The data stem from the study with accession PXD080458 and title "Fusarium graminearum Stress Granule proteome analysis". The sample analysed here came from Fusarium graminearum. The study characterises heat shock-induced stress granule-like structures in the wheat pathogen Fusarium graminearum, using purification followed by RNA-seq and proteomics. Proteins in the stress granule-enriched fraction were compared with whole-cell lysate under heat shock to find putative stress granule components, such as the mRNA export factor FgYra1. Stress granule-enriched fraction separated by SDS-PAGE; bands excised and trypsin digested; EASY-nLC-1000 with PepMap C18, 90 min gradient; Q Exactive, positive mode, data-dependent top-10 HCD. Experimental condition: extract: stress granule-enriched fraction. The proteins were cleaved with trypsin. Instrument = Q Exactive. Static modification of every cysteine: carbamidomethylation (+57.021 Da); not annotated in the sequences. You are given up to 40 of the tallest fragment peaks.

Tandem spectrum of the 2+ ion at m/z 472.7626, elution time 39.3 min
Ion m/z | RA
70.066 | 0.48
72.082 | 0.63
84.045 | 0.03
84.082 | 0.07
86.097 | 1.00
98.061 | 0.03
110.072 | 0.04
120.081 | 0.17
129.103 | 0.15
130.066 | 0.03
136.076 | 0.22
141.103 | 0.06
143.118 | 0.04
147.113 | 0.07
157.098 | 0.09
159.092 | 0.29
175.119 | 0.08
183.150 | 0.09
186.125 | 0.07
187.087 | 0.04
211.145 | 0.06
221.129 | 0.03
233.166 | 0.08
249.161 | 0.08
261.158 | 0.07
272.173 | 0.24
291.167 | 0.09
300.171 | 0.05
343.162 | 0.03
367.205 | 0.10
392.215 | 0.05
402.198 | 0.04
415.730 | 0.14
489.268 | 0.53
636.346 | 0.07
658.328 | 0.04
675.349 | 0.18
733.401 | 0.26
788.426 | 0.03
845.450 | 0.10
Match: VGLWPTGSK 99%
Mods: none | Formula: C44H69N11O12 | Mass error: -2.2 ppm | Intensity explained: 67% | Bond coverage: 7 of 8 | Precursor neutral mass: 943.511 Da | Residues the ladder does not order: G7-S8
Marked peaks: 70.066 -> immonium P, 72.082 -> immonium V, 84.082 -> immonium K-NH3, 86.097 -> immonium L/I, 129.103 -> a2, 147.113 -> y1, 157.098 -> b2, 159.092 -> immonium W, 291.167 -> y3, 300.171 -> int. LW, 343.162 -> int. PTGS, 392.215 -> y4, 489.268 -> y5, 636.346 -> b6-H2O, 658.328 -> y6-NH3, 675.349 -> y6, 788.426 -> y7, 845.450 -> y8